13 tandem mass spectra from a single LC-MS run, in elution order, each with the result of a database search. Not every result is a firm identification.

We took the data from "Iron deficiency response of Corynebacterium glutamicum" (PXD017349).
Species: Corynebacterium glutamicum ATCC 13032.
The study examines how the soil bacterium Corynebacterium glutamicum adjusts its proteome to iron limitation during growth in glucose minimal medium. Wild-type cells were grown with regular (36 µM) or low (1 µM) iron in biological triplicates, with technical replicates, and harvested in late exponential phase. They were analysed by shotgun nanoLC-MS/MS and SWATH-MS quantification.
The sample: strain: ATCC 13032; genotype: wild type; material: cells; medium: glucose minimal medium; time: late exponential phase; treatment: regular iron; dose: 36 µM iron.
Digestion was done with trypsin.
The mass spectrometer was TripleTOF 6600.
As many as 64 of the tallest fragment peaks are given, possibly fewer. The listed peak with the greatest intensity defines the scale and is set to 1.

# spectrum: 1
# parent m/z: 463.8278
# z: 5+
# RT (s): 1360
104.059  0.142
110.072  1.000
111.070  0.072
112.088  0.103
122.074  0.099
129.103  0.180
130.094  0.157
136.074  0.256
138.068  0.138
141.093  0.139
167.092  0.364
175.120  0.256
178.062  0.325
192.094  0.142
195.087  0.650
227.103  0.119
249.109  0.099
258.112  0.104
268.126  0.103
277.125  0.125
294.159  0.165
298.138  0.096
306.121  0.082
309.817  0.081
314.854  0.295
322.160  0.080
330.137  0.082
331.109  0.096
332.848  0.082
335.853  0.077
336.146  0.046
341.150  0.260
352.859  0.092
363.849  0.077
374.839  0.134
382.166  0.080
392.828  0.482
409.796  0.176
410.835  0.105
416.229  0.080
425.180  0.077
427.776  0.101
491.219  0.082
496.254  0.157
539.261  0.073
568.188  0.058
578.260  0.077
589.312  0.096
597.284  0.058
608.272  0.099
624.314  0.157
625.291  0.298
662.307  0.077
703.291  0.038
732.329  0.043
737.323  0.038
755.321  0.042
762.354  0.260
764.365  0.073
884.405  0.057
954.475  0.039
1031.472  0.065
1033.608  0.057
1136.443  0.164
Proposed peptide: GHVAGKNPENMLPAHHESAYR (confidence 0.90)
Assignments:
175.120 → y1 +R
496.254 → y4 +SAY
625.291 → y5 +E
762.354 → y6 +H
195.087 → b2 +GH
294.159 → b3 +V
608.272 → y5-NH3
167.092 → a2
425.180 → internal-HESA
110.072 → immonium H
112.088 → immonium R-NH3
136.074 → immonium Y

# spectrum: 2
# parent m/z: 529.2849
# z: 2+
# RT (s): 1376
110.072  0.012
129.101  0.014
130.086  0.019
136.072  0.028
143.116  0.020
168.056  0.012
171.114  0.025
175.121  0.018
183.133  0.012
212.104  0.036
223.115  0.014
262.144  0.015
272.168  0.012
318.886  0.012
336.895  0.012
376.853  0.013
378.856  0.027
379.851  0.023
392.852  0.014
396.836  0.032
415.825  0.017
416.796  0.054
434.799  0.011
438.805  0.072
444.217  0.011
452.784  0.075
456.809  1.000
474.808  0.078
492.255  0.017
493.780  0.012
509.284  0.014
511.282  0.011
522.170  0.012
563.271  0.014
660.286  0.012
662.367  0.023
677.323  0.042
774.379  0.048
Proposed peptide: AVLPNATESR (confidence 0.90)
Assignments:
175.121 → y1 +R
563.271 → y5
677.323 → y6 +N
774.379 → y7 +P
171.114 → b2 +AV
660.286 → y6-NH3
143.116 → a2

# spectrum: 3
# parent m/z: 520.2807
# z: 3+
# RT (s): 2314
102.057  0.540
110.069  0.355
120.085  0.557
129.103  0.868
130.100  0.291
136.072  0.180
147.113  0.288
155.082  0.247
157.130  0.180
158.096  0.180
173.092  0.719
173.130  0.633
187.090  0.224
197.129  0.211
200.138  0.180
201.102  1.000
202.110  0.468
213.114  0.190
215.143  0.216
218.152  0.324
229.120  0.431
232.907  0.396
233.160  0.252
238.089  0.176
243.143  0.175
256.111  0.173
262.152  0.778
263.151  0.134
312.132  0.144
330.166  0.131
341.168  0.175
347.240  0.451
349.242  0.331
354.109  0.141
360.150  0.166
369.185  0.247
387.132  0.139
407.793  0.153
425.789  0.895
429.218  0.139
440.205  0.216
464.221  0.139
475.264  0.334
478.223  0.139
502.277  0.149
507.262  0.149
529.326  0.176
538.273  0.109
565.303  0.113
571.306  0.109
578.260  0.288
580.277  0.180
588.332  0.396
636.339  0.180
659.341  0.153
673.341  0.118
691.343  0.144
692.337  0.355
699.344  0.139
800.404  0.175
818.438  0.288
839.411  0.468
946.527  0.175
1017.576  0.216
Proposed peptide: AEVELAKTELAGEAK (confidence 0.90)
Assignments:
147.113 → y1 +K
218.152 → y2 +A
475.264 → y5 +AGE
588.332 → y6 +L
818.438 → y8 +TE
946.527 → y9 +K
1017.576 → y10 +A
129.103 → y1-H2O
330.166 → y3-NH3
229.120 → y5-H2O 2+
571.306 → y6-NH3
800.404 → y8-H2O
173.092 → a2
102.057 → immonium E

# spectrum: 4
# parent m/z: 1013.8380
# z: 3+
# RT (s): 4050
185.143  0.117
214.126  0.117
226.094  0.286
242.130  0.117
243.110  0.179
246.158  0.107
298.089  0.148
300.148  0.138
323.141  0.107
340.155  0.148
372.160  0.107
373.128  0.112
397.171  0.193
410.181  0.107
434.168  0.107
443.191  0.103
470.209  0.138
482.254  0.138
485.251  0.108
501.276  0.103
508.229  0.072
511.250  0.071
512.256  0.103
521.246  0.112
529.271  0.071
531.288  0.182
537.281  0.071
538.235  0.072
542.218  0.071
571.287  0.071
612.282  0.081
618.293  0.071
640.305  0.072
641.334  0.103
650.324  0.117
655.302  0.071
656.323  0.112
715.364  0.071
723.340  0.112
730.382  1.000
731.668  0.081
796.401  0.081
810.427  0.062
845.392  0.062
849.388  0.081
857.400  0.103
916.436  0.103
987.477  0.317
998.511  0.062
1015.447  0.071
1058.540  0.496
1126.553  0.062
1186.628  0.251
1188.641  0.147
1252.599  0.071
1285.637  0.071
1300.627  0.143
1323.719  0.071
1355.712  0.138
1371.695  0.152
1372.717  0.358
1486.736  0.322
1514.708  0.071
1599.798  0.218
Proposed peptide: IANQEADLVEQTQLDANKAAADAQVGEAR (confidence 0.90)
Assignments:
246.158 → y2 +AR
531.288 → y5 +VGE
730.382 → y7 +AQ
916.436 → y9 +AD
987.477 → y10 +A
1058.540 → y11 +A
1186.628 → y12 +K
1371.695 → y14 +AN
1486.736 → y15 +D
1599.798 → y16 +L
641.334 → y6-H2O
521.246 → y11-NH3 2+
443.191 → internal-ANQE

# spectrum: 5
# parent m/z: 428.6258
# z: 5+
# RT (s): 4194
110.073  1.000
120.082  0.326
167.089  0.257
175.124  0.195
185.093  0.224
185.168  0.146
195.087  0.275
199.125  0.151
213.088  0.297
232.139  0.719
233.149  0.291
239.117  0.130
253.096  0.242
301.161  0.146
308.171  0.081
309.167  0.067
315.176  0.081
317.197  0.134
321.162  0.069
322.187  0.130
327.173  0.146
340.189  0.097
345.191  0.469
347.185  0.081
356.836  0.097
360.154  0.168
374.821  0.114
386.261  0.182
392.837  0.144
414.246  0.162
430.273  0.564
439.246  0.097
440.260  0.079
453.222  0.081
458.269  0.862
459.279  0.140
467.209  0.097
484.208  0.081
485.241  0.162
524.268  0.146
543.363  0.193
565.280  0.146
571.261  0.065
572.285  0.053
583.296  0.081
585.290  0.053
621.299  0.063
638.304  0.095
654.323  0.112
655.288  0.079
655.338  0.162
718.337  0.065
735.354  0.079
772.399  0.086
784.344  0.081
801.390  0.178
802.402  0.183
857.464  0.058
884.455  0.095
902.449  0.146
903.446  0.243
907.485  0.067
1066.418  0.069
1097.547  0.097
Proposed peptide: RSTILPDFIGHTFAVHDGR (confidence 0.90)
Assignments:
232.139 → y2 +GR
583.296 → y5 +VHD
654.323 → y6 +A
801.390 → y7 +F
902.449 → y8 +T
345.191 → b3 +RST
458.269 → b4 +I
467.209 → y4-NH3
565.280 → y5-H2O
884.455 → y8-H2O
327.173 → b3-H2O
440.260 → b4-H2O
317.197 → a3
430.273 → a4
308.171 → internal-IGH
360.154 → internal-PDF
110.073 → immonium H
120.082 → immonium F

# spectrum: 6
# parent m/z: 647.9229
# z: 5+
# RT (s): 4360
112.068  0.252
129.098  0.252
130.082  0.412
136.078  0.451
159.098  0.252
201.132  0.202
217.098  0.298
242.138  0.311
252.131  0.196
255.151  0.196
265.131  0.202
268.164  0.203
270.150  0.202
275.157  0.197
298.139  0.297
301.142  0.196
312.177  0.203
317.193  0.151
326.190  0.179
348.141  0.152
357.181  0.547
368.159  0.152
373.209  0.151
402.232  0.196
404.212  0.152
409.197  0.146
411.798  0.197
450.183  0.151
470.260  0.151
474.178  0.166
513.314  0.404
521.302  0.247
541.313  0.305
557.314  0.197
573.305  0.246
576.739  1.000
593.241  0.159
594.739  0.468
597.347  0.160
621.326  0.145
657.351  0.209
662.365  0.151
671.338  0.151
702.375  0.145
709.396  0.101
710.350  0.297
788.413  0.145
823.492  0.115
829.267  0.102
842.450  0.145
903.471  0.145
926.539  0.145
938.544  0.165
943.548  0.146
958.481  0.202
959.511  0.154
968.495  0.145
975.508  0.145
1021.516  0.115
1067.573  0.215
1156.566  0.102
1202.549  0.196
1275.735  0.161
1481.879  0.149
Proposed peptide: RAELAPATGSIVASSEYQWQDSEWLRER (confidence 0.60)
Assignments:
975.508 → y7
357.181 → b3 +RAE
541.313 → b5 +LA
709.396 → b7 +PA
1067.573 → b11
958.481 → y7-NH3
621.326 → b6-NH3
513.314 → a5
136.078 → immonium Y

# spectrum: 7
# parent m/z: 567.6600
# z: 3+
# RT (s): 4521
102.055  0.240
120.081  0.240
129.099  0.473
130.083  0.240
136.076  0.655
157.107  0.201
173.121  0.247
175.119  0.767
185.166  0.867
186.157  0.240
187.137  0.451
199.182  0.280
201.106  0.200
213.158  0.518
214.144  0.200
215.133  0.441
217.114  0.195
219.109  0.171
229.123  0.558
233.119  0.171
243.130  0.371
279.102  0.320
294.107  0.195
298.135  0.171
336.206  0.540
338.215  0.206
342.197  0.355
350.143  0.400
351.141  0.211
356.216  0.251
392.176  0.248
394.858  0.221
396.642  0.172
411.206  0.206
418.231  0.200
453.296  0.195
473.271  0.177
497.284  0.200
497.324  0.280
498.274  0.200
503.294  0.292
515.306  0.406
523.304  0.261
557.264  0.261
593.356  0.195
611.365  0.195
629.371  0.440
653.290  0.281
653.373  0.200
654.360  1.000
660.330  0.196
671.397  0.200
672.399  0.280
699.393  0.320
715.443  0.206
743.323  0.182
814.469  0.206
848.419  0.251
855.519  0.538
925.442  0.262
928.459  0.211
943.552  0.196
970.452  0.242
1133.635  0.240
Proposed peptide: LVELLYDAIPAATRR (confidence 0.90)
Assignments:
175.119 → y1 +R
671.397 → y6
336.206 → y6 2+
855.519 → y8 +AI
213.158 → b2 +LV
342.197 → b3 +E
157.107 → y1-H2O
653.373 → y6-H2O
654.360 → y6-NH3
185.166 → a2
356.216 → internal-ELL
497.284 → internal-PAATR
102.055 → immonium E
136.076 → immonium Y

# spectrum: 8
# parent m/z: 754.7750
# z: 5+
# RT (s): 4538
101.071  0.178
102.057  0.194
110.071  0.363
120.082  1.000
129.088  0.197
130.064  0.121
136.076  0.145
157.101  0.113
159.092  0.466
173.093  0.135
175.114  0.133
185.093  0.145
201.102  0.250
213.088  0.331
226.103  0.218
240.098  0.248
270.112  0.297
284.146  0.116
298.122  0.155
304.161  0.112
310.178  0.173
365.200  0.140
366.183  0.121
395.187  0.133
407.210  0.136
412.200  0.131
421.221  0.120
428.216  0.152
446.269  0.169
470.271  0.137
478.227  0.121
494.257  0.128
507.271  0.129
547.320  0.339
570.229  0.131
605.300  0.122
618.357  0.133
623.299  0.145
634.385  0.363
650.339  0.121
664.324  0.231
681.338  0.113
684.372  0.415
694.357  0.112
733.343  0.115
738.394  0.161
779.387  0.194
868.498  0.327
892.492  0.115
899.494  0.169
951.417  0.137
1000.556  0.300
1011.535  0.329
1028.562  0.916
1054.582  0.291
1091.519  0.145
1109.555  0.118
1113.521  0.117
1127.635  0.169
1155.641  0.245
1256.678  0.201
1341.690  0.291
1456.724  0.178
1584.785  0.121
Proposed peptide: LNHLRPPAEVEAEQFPDGWNQGETWLAHTTLGR (confidence 0.90)
Assignments:
446.269 → y4
547.320 → y5 +T
684.372 → y6 +H
868.498 → y8 +LA
1054.582 → y9 +W
1155.641 → y10 +T
1341.690 → y12 +GE
365.200 → b3 +LNH
634.385 → b5 +LR
1028.562 → b9
1127.635 → b10 +V
1256.678 → b11 +E
738.394 → y7-NH3
1011.535 → b9-NH3
185.093 → internal-PD-CO
213.088 → internal-PD
570.229 → internal-PDGWN
623.299 → internal-PPAEVE
101.071 → immonium Q
102.057 → immonium E
110.071 → immonium H
120.082 → immonium F
159.092 → immonium W

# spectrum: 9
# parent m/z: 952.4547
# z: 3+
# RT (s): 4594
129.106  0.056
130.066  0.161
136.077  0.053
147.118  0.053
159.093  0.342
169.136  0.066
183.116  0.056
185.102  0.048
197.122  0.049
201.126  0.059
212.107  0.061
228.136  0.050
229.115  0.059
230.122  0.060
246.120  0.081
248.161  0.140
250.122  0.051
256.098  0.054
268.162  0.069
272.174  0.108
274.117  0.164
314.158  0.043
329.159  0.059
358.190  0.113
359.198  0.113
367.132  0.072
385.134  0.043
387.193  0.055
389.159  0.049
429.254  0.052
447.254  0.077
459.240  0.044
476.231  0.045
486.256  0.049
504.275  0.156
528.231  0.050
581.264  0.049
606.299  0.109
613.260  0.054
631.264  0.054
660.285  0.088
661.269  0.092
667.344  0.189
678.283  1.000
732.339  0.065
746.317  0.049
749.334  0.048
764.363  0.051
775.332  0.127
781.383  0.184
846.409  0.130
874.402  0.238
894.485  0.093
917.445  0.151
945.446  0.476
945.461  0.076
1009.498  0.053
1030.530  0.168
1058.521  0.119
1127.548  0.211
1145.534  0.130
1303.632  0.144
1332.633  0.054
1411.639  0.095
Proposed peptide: GRDFSDPVAISWIDEGTDINYGAQTK (confidence 0.99)
Assignments:
248.161 → y2 +TK
447.254 → y4 +AQ
504.275 → y5 +G
667.344 → y6 +Y
781.383 → y7 +N
894.485 → y8 +I
1009.498 → y9 +D
1411.639 → y13
329.159 → b3 +GRD
476.231 → b4 +F
678.283 → b6 +SD
775.332 → b7 +P
874.402 → b8 +V
945.446 → b9 +A
1058.521 → b10 +I
359.198 → y3-NH3
429.254 → y4-H2O
764.363 → y7-NH3
660.285 → b6-H2O
661.269 → b6-NH3
1127.548 → b11-H2O
846.409 → a8
917.445 → a9
1030.530 → a10
201.126 → internal-IS
228.136 → internal-IN
274.117 → internal-SW
136.077 → immonium Y
159.093 → immonium W

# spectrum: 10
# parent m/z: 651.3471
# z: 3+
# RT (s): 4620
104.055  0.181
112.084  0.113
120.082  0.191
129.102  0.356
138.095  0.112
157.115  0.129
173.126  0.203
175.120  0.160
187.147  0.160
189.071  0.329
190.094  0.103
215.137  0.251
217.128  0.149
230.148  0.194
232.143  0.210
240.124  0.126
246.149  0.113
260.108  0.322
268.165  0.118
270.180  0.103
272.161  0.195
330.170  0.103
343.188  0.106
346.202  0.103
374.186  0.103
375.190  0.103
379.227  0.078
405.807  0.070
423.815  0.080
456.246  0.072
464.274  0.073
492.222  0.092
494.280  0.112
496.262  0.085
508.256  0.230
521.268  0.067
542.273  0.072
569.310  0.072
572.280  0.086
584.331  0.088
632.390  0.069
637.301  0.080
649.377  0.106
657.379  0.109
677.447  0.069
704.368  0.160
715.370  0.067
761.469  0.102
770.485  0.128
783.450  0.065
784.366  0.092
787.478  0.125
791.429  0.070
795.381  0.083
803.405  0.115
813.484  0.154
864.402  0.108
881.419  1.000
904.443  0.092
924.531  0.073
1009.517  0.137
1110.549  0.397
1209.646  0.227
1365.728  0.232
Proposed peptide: MGALTIGVVTKPFEFEGR (confidence 0.99)
Assignments:
175.120 → y1 +R
232.143 → y2 +G
508.256 → y4 +FE
637.301 → y5 +E
784.366 → y6 +F
881.419 → y7 +P
1009.517 → y8 +K
1110.549 → y9 +T
1209.646 → y10 +V
1365.728 → y12 +GV
189.071 → b2 +MG
260.108 → b3 +A
864.402 → y7-NH3
496.262 → y8-H2O 2+
569.310 → b6-H2O
649.377 → b13-H2O 2+
272.161 → internal-TIG
104.055 → immonium M
120.082 → immonium F

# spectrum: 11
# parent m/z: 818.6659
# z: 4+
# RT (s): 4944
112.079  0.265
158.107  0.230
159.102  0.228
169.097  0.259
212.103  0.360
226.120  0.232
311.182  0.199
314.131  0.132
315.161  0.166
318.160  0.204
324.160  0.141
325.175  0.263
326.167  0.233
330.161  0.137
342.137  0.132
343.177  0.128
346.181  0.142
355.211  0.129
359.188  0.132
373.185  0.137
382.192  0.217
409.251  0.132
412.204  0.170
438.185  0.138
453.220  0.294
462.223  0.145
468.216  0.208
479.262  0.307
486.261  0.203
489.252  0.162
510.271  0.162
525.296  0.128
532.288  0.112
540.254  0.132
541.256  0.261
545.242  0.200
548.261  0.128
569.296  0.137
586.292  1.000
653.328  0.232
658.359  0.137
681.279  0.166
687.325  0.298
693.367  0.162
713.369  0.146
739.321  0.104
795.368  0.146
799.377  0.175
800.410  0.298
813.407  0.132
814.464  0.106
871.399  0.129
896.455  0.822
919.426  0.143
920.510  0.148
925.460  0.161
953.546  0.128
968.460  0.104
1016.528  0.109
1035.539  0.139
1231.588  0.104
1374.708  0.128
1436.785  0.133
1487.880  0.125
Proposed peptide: LPGAWQFVSVDVPTSPESPGPNLPNVPEAGGR (confidence 0.60)
Assignments:
586.292 → y6
896.455 → y9 +PNV
1374.708 → y14
800.410 → b7
226.120 → internal-PGA
314.131 → internal-SPE
479.262 → internal-PGPNL
540.254 → internal-PGAWQ
687.325 → internal-PGAWQF

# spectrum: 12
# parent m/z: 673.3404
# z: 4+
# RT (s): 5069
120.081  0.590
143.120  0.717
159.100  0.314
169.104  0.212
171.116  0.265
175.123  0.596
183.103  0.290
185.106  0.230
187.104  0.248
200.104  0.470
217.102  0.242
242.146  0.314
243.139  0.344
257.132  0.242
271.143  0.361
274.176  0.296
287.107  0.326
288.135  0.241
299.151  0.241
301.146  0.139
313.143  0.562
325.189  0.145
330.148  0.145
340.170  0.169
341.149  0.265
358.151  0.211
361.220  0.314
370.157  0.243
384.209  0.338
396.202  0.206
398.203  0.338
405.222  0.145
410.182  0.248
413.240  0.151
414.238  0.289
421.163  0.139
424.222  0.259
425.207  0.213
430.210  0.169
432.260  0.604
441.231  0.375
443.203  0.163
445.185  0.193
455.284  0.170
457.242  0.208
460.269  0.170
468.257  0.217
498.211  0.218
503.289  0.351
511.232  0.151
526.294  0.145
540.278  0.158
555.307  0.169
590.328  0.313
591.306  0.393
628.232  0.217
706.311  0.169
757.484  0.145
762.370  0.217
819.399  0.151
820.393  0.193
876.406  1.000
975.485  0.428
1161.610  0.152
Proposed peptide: GIAQAIIDATAGNDAFSVVGGGDSAASVR (confidence 0.90)
Assignments:
361.220 → y3 +SVR
432.260 → y4 +A
503.289 → y5 +A
590.328 → y6 +S
762.370 → y8 +GD
819.399 → y9 +G
876.406 → y10 +G
975.485 → y11 +V
171.116 → b2 +GI
242.146 → b3 +A
424.222 → b5-NH3
143.120 → a2
413.240 → internal-AIID
120.081 → immonium F

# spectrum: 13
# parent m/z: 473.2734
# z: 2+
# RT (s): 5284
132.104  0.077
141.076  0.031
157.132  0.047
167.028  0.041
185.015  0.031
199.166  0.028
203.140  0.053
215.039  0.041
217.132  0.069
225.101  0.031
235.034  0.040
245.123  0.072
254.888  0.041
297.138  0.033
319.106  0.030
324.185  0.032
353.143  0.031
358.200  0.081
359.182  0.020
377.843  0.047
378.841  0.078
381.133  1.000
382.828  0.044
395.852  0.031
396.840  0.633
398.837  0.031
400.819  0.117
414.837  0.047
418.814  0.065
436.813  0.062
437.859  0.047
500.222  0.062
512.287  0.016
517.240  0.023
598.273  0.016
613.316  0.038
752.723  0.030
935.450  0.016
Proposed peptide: TGNPFLLAL (confidence 0.90)
Assignments:
132.104 → y1 +L
203.140 → y2 +A
517.240 → b5
353.143 → b4-NH3
500.222 → b5-NH3
245.123 → a3